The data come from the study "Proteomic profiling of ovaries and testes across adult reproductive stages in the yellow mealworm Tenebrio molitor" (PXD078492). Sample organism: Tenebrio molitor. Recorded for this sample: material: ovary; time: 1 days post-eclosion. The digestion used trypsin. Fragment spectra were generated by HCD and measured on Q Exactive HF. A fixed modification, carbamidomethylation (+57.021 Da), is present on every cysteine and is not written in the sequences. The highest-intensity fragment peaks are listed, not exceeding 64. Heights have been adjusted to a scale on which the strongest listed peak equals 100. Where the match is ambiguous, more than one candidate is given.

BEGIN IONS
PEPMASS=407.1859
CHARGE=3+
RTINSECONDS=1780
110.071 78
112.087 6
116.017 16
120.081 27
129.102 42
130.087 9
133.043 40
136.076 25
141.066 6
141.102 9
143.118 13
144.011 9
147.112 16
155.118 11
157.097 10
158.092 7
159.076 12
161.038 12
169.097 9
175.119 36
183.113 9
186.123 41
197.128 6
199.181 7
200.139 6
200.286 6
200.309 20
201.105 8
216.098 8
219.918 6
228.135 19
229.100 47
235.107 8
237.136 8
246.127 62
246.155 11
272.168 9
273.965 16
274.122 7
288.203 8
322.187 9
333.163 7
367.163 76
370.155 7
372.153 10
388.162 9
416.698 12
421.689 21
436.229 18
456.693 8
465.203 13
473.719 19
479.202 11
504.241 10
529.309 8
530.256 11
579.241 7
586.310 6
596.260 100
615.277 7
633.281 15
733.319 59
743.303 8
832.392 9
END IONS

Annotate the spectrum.
ion	m/z
imm. H	110.071
imm. R-17	112.087
imm. F	120.081
a1	133.043
y1-17	158.092
y1	175.119
internal-LN-28	200.139
internal-LN	228.135
internal-VH	237.136
a2	246.127
b2	274.122
y2	322.187
y5^2+	367.163
b3-18	370.155
b3	388.162
y6^2+	416.698
y3	436.229
y7-17^2+	465.203
y7^2+	473.719
y8^2+	530.256
y4	596.260
y5	733.319
y6	832.392

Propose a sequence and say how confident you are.
CLNVHCNFR, probability 99%